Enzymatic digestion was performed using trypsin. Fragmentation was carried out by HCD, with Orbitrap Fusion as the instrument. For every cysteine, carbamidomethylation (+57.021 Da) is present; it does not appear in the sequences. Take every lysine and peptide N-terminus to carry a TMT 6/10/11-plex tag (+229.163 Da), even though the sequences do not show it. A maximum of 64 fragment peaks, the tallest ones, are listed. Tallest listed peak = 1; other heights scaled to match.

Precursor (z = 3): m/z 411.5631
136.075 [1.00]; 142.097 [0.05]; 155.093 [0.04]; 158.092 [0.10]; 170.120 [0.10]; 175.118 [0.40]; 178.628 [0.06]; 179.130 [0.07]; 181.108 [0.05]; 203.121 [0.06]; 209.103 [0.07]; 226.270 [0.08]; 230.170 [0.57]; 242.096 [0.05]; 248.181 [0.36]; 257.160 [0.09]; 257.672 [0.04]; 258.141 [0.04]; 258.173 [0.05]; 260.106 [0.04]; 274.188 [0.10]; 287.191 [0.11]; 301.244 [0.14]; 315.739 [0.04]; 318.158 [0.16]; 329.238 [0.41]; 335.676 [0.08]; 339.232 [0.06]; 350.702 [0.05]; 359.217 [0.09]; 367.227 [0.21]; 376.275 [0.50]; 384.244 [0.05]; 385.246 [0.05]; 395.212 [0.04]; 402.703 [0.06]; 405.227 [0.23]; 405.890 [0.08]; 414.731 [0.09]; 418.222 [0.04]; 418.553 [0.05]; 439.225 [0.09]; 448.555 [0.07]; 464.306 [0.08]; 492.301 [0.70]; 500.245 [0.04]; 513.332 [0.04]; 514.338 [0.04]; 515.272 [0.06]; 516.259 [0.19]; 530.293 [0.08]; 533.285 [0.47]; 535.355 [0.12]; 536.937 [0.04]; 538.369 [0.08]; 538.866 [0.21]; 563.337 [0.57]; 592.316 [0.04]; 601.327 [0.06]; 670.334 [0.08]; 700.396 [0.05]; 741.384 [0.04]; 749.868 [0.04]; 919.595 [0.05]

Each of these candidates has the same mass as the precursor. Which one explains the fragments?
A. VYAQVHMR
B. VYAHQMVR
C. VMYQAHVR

The answer is B. b and y ion matches: 7 for A, 12 for B and 3 for C.

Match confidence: almost certain
Fragment annotation: 136.08 is imm(Y), 158.09 is y1-NH3, 175.12 is y1, 181.11 is internal AH-CO, 209.10 is internal AH, 230.17 is whole tag, 257.16 is y2-NH3, 260.11 is internal QM, 274.19 is y2, 301.24 is a1, 329.24 is b1, 335.68 is y5++, 350.70 is b4++, 405.23 is y3, 405.89 is prec-NH3+++, 414.73 is b5++, 464.31 is a2, 492.30 is b2, 515.27 is y4-H2O, 516.26 is y4-NH3, 533.29 is y4, 563.34 is b3, 700.40 is b4, 741.38 is y6